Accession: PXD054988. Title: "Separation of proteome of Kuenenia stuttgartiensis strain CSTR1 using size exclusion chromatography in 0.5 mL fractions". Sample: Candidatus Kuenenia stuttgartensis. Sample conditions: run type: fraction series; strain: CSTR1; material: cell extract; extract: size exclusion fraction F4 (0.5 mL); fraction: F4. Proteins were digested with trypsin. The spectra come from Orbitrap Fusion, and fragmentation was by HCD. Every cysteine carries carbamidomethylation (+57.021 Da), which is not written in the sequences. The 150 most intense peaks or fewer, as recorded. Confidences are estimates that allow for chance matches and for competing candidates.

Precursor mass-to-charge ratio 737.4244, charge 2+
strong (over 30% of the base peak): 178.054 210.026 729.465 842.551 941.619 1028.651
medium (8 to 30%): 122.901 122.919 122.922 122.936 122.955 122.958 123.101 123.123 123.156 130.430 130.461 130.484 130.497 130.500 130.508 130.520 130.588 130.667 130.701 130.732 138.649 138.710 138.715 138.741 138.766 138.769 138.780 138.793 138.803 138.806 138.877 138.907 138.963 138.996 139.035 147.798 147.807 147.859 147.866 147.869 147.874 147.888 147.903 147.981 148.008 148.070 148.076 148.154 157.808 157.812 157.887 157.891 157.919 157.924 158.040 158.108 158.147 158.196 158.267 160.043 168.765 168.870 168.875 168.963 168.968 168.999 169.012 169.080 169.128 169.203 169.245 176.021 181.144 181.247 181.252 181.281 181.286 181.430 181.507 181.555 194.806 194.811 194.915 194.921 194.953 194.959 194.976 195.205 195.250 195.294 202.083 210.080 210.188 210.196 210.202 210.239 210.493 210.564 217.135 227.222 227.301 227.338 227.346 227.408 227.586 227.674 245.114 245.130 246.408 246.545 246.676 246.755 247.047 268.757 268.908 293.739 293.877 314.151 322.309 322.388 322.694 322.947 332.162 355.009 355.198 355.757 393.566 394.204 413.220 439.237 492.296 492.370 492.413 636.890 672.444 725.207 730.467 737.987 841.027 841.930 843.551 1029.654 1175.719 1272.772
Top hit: SNPFSVLGSIAILR
Assignment confidence: probable, 90%
Modifications: none
Chemical formula: C67H112N18O19
Theoretical neutral mass: 1472.8351 Da
Precursor error: -0.6 ppm
Explained intensity: 20%
Bonds covered: 7 of 13
Precursor neutral mass: 1472.834 Da
Residues the ladder does not order: S1-N2, S9-R14
Ion assignments:
- y7, 729.465
- y8, 842.551
- y10, 1028.651
- y9, 941.619
- y10 iso1, 1029.654
- y11, 1175.719
- int. PFS, 332.162
- y8 iso1, 843.551
- y7 iso1, 730.467
- y12++, 636.890
- y12, 1272.772
- int. PFS-H2O, 314.151
- b2, 202.083
- y6, 672.444